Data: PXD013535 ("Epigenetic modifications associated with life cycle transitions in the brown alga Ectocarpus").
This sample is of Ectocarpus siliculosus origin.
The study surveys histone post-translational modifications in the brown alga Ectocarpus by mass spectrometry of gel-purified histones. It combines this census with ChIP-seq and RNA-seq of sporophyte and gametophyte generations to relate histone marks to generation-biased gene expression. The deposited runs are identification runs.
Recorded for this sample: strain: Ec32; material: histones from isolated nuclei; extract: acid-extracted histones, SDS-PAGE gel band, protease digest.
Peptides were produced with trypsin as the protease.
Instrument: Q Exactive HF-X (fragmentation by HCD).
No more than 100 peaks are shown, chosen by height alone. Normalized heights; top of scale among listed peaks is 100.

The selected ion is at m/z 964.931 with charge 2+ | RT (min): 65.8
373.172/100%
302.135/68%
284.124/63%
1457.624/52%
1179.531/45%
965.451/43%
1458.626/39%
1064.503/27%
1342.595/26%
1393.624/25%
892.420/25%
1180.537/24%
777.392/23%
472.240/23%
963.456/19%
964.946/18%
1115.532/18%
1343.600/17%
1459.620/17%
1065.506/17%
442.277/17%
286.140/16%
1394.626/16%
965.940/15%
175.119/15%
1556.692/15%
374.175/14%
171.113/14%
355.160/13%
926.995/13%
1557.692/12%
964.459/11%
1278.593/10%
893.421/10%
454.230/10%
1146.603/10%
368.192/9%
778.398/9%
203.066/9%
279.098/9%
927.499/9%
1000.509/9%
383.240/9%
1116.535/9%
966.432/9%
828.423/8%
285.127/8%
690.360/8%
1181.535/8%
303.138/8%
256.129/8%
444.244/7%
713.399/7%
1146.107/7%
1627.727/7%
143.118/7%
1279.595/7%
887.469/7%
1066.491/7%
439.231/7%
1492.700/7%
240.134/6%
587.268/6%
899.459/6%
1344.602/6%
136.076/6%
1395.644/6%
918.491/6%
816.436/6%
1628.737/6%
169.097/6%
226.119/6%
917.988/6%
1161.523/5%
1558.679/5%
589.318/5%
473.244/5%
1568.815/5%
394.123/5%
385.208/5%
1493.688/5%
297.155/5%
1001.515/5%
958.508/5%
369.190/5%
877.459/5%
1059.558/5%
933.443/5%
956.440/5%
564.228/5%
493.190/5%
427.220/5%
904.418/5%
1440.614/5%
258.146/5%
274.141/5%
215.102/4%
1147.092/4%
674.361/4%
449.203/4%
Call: no peptide assigned
Observed mass: 1927.847 Da